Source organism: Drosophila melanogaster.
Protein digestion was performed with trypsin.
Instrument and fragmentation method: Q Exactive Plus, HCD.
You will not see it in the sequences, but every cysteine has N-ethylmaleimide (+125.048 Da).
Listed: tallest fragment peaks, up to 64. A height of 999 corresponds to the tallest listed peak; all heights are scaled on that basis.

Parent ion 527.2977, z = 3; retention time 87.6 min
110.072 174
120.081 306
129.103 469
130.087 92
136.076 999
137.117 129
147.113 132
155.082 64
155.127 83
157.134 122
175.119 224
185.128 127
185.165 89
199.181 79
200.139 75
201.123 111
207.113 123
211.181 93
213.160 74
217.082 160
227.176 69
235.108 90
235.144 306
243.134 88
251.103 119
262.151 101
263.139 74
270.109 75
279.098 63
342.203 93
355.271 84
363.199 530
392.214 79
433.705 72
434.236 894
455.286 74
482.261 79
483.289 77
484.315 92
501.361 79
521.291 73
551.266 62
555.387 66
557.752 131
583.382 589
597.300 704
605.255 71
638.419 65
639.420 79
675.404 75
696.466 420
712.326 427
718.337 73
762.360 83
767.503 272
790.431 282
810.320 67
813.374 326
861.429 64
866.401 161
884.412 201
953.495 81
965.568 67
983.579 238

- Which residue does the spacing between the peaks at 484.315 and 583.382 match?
  With a residue mass of 99.068, valine (V) matches the gap of 99.067.

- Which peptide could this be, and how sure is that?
  KLIEVLATDYATSR, 99%

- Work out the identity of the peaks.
  136.076 imm. Y
157.134 int LA-CO
175.119 y1
185.128 int LA
185.165 int VL-CO
199.181 int LI-CO
207.113 int YA-CO
213.160 int VL
217.082 int TD
227.176 int LI
235.108 int YA
243.134 int IE
251.103 int DY-CO
262.151 y2
279.098 int DY
342.203 int IEV
355.271 b3
363.199 y3
433.705 y8-H2O 2+
434.236 y4
455.286 int LIEV
483.289 b9-H2O 2+
484.315 b4
521.291 p-H2O 3+
555.387 a5
583.382 b5
597.300 y5
696.466 b6
712.326 y6
767.503 b7
813.374 y7
866.401 y8-H2O
884.412 y8
965.568 b9-H2O
983.579 b9

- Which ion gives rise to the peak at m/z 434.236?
  The peak at m/z 434.236 is y4: the last 4 residues (ATSR), charge 1+.

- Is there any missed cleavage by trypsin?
  Yes; the enzyme missed 1, after K1.

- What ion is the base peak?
  m/z 136.076 is due to imm. Y, that is, the immonium ion of tyrosine.

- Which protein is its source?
  Protein VAC14 homolog (CG5608, Q8T989), residues 49 to 62; the same sequence is also encoded elsewhere (other genes: 1).